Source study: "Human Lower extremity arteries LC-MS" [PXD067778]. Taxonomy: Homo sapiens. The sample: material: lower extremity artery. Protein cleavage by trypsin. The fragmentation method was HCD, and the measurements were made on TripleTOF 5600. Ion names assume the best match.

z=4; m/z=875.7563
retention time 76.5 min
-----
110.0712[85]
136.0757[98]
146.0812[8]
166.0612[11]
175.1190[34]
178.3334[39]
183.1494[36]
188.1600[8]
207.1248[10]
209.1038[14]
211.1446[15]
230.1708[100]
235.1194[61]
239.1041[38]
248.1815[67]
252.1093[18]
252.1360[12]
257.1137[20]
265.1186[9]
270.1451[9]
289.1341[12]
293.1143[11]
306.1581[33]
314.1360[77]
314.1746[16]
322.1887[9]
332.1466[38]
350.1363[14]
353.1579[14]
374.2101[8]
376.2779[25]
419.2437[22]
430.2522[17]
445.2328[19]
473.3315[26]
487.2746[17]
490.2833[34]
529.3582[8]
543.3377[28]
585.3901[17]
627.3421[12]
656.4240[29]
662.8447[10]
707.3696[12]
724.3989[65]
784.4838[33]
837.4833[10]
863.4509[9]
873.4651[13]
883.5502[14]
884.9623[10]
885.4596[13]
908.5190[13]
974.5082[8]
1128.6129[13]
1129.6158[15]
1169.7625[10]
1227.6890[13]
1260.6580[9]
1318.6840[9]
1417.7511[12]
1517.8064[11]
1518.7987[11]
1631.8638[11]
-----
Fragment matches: 376.2779 (y1), 473.3315 (y2), 1169.7625 (y6), 585.3901 (y6^2+), 430.2522 (b2), 543.3377 (b3), 656.4240 (b4), 784.4838 (b5), 883.5502 (b6), 1227.6890 (b10), 252.1360 (int. PAT-18), 270.1451 (int. PAT), 136.0757 (Y immonium), 230.1708 (cleaved tag)
Top hit: (tmt)-AELIQVTAGDPATLEYTVAGTPELK(tmt)PK(tmt) (90%)
Modified residues: a TMT 6/10/11-plex tag on the N-terminus, a TMT 6/10/11-plex tag on K25 and a TMT 6/10/11-plex tag on K27; Monoisotopic mass: 3498.9794 Da; Precursor error: +4.8 ppm; Share of listed intensity explained: 29%; Bond coverage: 9 of 26; From protein: Titin (TTN, Q8WZ42); Residues: 4950-4976; Protein's organism: Homo sapiens; Neutral mass: 3498.996 Da; Order not fixed by the main ion series: A1-E2, T7-D10, P11-T21, P22-K25